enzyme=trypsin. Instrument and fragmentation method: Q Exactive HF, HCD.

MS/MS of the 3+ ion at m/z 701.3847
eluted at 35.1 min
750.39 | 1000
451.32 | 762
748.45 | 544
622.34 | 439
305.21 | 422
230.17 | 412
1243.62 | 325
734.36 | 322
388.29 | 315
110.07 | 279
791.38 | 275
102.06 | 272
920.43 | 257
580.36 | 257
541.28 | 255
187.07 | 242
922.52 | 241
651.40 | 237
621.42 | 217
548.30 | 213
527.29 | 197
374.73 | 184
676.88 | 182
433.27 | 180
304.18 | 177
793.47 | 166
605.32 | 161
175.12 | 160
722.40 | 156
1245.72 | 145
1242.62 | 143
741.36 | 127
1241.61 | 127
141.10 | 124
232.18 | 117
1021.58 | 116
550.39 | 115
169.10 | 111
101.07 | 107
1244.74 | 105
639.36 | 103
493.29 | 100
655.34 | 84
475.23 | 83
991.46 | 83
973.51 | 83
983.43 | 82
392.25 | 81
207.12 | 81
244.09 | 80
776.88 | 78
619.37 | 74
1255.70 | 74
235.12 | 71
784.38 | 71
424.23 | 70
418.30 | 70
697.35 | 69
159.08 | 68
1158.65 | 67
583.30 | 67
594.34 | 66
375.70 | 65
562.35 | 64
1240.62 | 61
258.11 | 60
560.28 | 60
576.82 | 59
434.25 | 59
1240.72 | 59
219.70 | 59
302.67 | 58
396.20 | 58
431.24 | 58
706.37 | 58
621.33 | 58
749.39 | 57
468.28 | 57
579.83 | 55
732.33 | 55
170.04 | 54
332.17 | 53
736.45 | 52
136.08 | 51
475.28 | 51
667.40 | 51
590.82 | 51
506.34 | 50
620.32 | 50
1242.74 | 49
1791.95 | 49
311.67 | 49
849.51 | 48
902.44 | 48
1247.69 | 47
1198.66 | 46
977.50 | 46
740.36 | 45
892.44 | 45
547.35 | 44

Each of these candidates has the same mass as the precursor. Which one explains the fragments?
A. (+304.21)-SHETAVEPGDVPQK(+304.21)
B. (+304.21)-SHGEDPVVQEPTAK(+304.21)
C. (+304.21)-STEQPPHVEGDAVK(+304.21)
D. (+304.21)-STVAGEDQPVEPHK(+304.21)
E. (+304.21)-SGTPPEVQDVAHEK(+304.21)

Option C.

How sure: 0.99
Assignments: 451.32 is y1+ | 550.39 is y2+ | 621.42 is y3+ | 736.45 is y4+ | 793.47 is y5+ | 922.52 is y6+ | 1021.58 is y7+ | 1158.65 is y8+ | 579.83 is y8++ | 1255.70 is y9+ | 676.88 is y10++ | 392.25 is b1+ | 493.29 is b2+ | 622.34 is b3+ | 750.39 is b4+ | 541.28 is b7++ | 590.82 is b8++ | 655.34 is b9++ | 741.36 is b11++ | 776.88 is b12++ | 475.28 is b2-H2O+ | 594.34 is a3+ | 722.40 is a4+ | 244.09 is internal-GDA | 332.17 is internal-PPH | 431.24 is internal-PPHV | 560.28 is internal-PPHVE | 101.07 is imm(Q) | 102.06 is imm(E) | 110.07 is imm(H) | 305.21 is whole tag